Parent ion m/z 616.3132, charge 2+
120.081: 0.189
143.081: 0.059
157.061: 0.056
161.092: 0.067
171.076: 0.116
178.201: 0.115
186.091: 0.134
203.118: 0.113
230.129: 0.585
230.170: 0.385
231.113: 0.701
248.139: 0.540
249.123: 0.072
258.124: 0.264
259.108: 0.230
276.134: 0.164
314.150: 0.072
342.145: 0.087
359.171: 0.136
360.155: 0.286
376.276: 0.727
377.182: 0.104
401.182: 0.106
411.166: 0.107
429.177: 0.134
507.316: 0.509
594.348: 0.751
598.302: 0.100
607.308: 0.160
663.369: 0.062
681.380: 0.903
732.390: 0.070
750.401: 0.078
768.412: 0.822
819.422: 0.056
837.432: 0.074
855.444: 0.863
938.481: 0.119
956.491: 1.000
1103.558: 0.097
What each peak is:
mz,ion
956.491,y7+
681.380,y4+
855.444,y6+
768.412,y5+
594.348,y3+
376.276,y1+
231.113,internal FT-H2O
248.139,a2+
507.316,y2+
230.170,tag ion
360.155,b3-NH3+
258.124,b2-H2O+
259.108,b2-NH3+
120.081,immonium F
276.134,b2+
607.308,precursor-H2O++
359.171,b3-H2O+
938.481,y7-H2O+
377.182,b3+
1103.558,y8+
750.401,y5-H2O+
837.432,y6-H2O+
249.123,internal FT
663.369,y4-H2O+
Suggested sequence: QFTSSSSMK[TMT6plex] (confidence 99%)
Modifications: a TMT 6/10/11-plex tag on K9
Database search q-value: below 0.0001
Measured neutral mass: 1230.612 Da
Order not fixed by the main ion series: none

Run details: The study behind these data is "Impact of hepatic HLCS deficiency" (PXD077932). The sample was taken from Mus musculus. The sample: run type: fraction series; material: liver; genotype: Hlcs floxed; time: 24 h fasted; tmt mix: eGFP-injected control and iCre-injected Hlcs liver knockout; fraction: 21. Cleavage enzyme: trypsin. These are HCD spectra acquired on Orbitrap Fusion Lumos.